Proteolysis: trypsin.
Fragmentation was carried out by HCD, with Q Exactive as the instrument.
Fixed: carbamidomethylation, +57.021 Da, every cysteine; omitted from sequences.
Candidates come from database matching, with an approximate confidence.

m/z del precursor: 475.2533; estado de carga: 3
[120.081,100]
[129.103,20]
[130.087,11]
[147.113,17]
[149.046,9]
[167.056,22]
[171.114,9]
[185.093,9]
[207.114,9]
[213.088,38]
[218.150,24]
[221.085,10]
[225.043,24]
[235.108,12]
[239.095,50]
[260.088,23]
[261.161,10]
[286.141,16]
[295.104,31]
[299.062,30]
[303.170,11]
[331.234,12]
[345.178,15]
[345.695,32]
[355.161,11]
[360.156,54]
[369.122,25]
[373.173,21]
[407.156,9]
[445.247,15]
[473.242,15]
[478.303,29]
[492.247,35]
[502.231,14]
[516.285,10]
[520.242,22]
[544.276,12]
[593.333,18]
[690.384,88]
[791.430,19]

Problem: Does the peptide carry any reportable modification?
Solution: Negative.

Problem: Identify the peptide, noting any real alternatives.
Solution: FSDGLITPDFLAK 99%

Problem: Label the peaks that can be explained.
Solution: Imm-F (120.08), y_1-H2O (129.10), y_1-NH3 (130.09), y_1 (147.11), int. GL (171.11), int. PD-CO (185.09), a_2 (207.11), int. PD (213.09), y_2 (218.15), b_2 (235.11), int. SDG (260.09), int. FL (261.16), int. DGL (286.14), y_3 (331.23), y_6^2 (345.70), int. PDF (360.16), int. SDGL (373.17), b_4 (407.16), int. PDFL (473.24), y_4 (478.30), a_5 (492.25), b_5-H2O (502.23), b_5 (520.24), int. PDFLA (544.28), y_5 (593.33), y_6 (690.38), y_7 (791.43)

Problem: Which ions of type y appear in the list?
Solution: y1, y2, y3, y4, y5, y6 and y7.

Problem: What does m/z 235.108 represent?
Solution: That's b_2 at m/z 235.108, in other words the first 2 residues (FS), charge 1+.